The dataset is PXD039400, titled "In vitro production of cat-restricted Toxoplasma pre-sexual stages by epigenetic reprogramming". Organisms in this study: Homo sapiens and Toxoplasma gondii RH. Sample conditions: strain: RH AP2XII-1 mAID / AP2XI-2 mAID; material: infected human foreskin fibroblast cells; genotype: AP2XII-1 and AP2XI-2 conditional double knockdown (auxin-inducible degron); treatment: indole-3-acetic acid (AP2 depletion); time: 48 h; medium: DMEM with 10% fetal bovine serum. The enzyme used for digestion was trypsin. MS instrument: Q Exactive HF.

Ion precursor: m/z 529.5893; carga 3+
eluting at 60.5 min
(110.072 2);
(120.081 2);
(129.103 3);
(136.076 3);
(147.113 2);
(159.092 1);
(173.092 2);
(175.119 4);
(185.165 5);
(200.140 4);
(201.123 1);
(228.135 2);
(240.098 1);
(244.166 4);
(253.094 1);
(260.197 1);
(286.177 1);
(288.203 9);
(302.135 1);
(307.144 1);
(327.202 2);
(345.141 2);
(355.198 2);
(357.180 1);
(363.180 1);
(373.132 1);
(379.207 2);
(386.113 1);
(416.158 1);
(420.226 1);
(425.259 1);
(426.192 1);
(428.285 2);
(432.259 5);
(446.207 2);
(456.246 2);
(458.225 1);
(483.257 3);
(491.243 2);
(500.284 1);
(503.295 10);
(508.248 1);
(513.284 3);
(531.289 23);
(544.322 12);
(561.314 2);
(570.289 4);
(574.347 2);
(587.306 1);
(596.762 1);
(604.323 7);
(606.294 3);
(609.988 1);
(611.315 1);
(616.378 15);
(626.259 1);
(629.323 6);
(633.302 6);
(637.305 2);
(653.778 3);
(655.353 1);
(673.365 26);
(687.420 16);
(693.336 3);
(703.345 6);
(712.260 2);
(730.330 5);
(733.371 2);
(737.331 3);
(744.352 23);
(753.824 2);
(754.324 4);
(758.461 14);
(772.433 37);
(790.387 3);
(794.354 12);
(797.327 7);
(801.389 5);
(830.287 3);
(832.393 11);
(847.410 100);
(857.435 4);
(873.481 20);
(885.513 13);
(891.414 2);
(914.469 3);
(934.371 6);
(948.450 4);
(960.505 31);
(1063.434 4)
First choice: NLVENC(cam)LDEQQPK (confidence 90%)
Elemental formula: C65H107N19O25S | Calculated monoisotopic mass: 1585.7406 Da | Precursor error: +3.4 ppm | Explained intensity: 11% | Bond coverage: 10 of 12 | From protein: 14-3-3 protein (BN1205_049880, B9Q0N7) | Organism: Toxoplasma gondii
Identified fragments: y1 147.113, y2 244.166, y4 500.284, y5 629.323, y6 744.352, y7 857.435, b2 228.135, b3 327.202, b4 456.246, b5 570.289, y1-H2O 129.103, y3-NH3 355.198, y4-NH3 483.257, y5-H2O 611.315, a2 200.140
Looks chimeric with: TAIVEGLAQR (2+), giving b2 173.092, y1 175.119, b3 286.177, y5 544.322, y6 673.365, y7 772.433, y8 885.513